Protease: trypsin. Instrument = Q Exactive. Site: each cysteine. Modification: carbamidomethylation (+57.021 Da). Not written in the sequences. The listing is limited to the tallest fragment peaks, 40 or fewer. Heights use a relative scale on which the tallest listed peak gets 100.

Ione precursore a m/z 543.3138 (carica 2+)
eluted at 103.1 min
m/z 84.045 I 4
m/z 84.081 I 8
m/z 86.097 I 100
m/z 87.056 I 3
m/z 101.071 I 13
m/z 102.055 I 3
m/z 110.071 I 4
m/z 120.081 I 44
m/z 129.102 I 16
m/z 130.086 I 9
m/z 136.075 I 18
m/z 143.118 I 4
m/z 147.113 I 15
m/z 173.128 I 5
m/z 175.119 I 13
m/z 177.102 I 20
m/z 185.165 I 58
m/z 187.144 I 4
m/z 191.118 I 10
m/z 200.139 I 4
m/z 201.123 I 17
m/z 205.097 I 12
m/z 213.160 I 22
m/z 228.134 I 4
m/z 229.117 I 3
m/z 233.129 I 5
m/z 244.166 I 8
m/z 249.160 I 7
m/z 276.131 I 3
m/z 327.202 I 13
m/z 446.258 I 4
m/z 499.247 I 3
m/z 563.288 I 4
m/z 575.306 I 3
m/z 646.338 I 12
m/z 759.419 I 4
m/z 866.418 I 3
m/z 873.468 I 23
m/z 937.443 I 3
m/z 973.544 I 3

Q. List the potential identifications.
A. IVNLAEAVEK
P(correct): 0.99

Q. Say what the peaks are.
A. 147.11: y1 | 446.26: y4 | 575.31: y5 | 646.34: y6 | 759.42: y7 | 873.47: y8 | 213.16: b2 | 327.20: b3 | 129.10: y1-H2O | 130.09: y1-NH3 | 185.17: a2 | 200.14: internal NL-CO | 201.12: internal VE-CO | 228.13: internal NL | 229.12: internal VE | 84.05: E-H2O immonium | 84.08: K-NH3 immonium | 86.10: L/I immonium | 87.06: N immonium | 102.06: E immonium

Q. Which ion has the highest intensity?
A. That peak, m/z 86.097, is L/I immonium: the immonium ion of leucine or isoleucine.

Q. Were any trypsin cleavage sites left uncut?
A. None were missed.

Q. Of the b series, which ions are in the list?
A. b2 and b3.